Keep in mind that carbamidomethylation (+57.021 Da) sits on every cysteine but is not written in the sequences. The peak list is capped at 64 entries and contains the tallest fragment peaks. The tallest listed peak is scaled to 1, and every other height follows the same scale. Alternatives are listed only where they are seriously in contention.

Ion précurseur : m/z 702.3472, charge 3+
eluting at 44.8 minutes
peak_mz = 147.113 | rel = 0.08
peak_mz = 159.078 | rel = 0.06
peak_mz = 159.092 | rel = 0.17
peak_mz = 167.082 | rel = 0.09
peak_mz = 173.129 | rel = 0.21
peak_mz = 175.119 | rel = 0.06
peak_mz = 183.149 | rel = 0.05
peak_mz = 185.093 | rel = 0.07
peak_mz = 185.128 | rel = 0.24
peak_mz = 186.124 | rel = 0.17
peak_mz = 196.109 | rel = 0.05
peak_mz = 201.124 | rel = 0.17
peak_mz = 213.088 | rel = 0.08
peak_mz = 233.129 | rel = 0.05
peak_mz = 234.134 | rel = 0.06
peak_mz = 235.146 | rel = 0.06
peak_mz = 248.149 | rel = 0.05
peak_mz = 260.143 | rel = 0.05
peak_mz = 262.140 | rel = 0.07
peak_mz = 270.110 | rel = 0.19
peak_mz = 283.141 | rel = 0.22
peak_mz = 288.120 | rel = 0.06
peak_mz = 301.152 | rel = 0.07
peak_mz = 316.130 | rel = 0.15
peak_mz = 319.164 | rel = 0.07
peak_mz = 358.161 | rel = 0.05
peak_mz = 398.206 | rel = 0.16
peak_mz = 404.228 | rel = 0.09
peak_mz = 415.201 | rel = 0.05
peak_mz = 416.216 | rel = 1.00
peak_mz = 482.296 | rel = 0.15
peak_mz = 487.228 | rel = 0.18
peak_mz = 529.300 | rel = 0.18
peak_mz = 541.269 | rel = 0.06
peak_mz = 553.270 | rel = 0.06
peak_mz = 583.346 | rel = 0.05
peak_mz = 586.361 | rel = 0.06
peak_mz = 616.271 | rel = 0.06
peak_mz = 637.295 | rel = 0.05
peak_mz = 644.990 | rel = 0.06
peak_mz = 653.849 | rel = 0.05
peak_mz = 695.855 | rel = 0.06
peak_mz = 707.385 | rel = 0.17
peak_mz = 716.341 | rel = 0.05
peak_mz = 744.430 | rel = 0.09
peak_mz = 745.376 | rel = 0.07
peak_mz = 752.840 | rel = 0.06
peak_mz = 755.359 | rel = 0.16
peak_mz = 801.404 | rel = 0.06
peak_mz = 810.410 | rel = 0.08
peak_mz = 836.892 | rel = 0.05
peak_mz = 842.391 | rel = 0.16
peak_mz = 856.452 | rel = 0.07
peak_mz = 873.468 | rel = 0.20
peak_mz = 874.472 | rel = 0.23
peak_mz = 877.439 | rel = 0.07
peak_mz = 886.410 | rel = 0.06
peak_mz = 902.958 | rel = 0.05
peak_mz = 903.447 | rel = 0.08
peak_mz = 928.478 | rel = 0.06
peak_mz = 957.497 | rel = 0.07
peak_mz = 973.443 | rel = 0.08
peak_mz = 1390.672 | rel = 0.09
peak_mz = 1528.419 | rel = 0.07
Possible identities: {"DGKWEVEEMKESKLPGDK": "99%"}
Modifications: none
Calculated mass: 2104.0147 Da
Mass error: +2.4 ppm
Share of listed intensity explained: 53%
Backbone bonds with an ion: 12 of 17
Protein: Calnexin (CANX, P27824)
Species: Homo sapiens
Assignments:
mz,ion
147.11,y_1 +K
262.14,y_2 +D
319.16,y_3 +G
416.22,y_4 +P
529.30,y_5 +L
744.43,y_7 +SK
873.47,y_8 +E
1390.67,y_12
695.86,y_12 2+
745.38,y_13 2+ +V
902.96,y_15 2+ +WE
301.15,b_3 +DGK
487.23,b_4 +W
616.27,b_5 +E
973.44,b_8 +VEE
398.21,y_4-H2O
856.45,y_8-NH3
801.40,y_14-NH3 2+
283.14,b_3-H2O
836.89,b_14-NH3 2+
186.12,internal GK
260.14,internal MK
270.11,internal PGD
316.13,internal WE
358.16,internal EVE
415.20,internal WEV
159.09,immonium W

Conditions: The sample originates from Homo sapiens. The sample: material: cultured colon cancer cells; method: Q Exactive LC-MS/MS. The peptide ions were fragmented by HCD.